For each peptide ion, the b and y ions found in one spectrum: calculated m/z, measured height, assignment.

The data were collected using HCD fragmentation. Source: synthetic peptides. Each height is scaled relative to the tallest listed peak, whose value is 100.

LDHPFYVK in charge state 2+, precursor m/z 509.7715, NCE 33
147.113|52.0 <y_1> / 229.118|6.0 <b_2> / 246.181|19.0 <y_2> / 327.186|3.0 <y_5²⁺> / 366.177|54.0 <b_3> / 395.716|39.0 <y_6²⁺> / 409.245|19.0 <y_3> / 453.229|12.0 <y_7²⁺> /
463.230|3.0 <b_4> / 556.313|15.0 <y_4> / 610.298|21.0 <b_5> / 653.366|100.0 <y_5> / 773.362|28.0 <b_6> / 790.425|11.0 <y_6> / 872.430|7.0 <b_7> / 905.452|8.0 <y_7>

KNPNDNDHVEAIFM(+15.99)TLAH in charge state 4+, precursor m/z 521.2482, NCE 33
156.077|99.0 <y_1> / 221.126|1.0 <y_4²⁺> / 227.114|34.0 <y_2> / 243.145|9.0 <b_2> / 294.644|2.0 <y_5²⁺> / 340.198|15.0 <y_3> / 441.246|30.0 <y_4> / 468.202|28.0 <b_8²⁺> /
505.242|1.0 <y_13³⁺> / 517.736|16.0 <b_9²⁺> / 569.268|4.0 <b_5> / 582.257|62.0 <b_10²⁺> / 588.281|18.0 <y_5> / 617.776|100.0 <b_11²⁺> / 674.318|19.0 <b_12²⁺> / 700.337|2.0 <y_12²⁺> /
735.349|7.0 <y_6> / 747.852|4.0 <b_13²⁺> / 798.338|4.0 <b_7> / 935.397|4.0 <b_8>

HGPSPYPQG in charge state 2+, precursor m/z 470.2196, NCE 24
204.098|3.0 <y_2> / 238.616|2.0 <b_5²⁺> / 301.151|66.0 <y_3> / 320.148|3.0 <b_6²⁺> / 368.674|9.0 <b_7²⁺> / 379.172|4.0 <b_4> / 432.704|8.0 <b_8²⁺> / 476.225|1.0 <b_5> /
561.267|2.0 <y_5> / 639.289|100.0 <b_6> / 736.341|2.0 <b_7>

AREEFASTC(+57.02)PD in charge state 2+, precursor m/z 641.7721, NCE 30
231.098|100.0 <y_2> / 352.672|3.0 <b_6²⁺> / 391.128|11.0 <y_3> / 396.188|2.0 <b_7²⁺> / 486.231|3.0 <b_4> / 633.299|5.0 <b_5> / 704.336|9.0 <b_6> / 791.368|7.0 <b_7> /
892.416|13.0 <b_8> / 1052.447|42.0 <b_9>

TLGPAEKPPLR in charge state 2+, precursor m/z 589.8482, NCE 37
175.119|16.0 <y_1> / 215.139|13.0 <b_2> / 272.160|5.0 <b_3> / 305.705|2.0 <y_5²⁺> / 385.256|10.0 <y_3> / 405.745|3.0 <y_7²⁺> / 454.272|20.0 <y_8²⁺> / 482.309|100.0 <y_4> /
482.782|33.0 <y_9²⁺> / 539.324|5.0 <y_10²⁺> / 610.404|40.0 <y_5> / 739.446|28.0 <y_6> / 810.483|28.0 <y_7> / 907.536|19.0 <y_8> / 964.557|50.0 <y_9>

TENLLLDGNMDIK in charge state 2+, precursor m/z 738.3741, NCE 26
147.113|5.0 <y_1> / 231.098|25.0 <b_2> / 260.197|9.0 <y_2> / 345.140|44.0 <b_3> / 375.224|7.0 <y_3> / 458.225|35.0 <b_4> / 506.264|4.0 <y_4> / 571.309|19.0 <b_5> /
677.329|24.0 <y_6> / 684.393|4.0 <b_6> / 792.356|60.0 <y_7> / 799.420|2.0 <b_7> / 905.440|100.0 <y_8> / 1018.524|72.0 <y_9> / 1101.525|2.0 <b_10> / 1131.608|17.0 <y_10> /
1216.551|3.0 <b_11> / 1245.651|23.0 <y_11>

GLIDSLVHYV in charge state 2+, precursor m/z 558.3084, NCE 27
118.086|1.0 <y_1> / 171.113|27.0 <b_2> / 281.150|5.0 <y_2> / 284.197|13.0 <b_3> / 399.224|6.0 <b_4> / 418.208|32.0 <y_3> / 473.256|17.0 <y_8²⁺> / 486.256|4.0 <b_5> /
517.277|18.0 <y_4> / 529.798|1.0 <y_9²⁺> / 599.340|2.0 <b_6> / 630.361|10.0 <y_5> / 698.408|1.0 <b_7> / 717.393|40.0 <y_6> / 832.420|100.0 <y_7> / 835.467|3.0 <b_8> /
945.504|49.0 <y_8> / 998.531|2.0 <b_9>

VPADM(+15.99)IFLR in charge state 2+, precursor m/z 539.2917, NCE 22
175.119|2.0 <y_1> / 197.128|5.0 <b_2> / 268.166|1.0 <b_3> / 383.193|1.0 <b_4> / 435.271|2.0 <y_3> / 441.231|2.0 <y_7²⁺> / 489.758|100.0 <y_8²⁺> / 548.355|1.0 <y_4> /
695.391|2.0 <y_5> / 810.418|3.0 <y_6> / 881.455|9.0 <y_7> / 978.508|3.0 <y_8>

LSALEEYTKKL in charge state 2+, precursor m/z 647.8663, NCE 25
132.102|12.3 <y_1> / 201.123|14.8 <b_2> / 260.197|22.2 <y_2> / 272.160|14.8 <b_3> / 385.245|7.4 <b_4> / 388.292|6.2 <y_3> / 489.340|4.9 <y_4> / 512.290|9.9 <y_8²⁺> /
514.287|7.4 <b_5> / 547.808|49.4 <y_9²⁺> / 582.319|33.3 <b_10²⁺> / 591.324|100.0 <y_10²⁺> / 643.330|4.9 <b_6> / 652.403|14.8 <y_5> / 781.445|23.5 <y_6> / 907.441|6.2 <b_8> /
910.488|42.0 <y_7> / 1023.572|19.8 <y_8> / 1035.536|21.0 <b_9> / 1094.609|21.0 <y_9> / 1181.641|8.6 <y_10>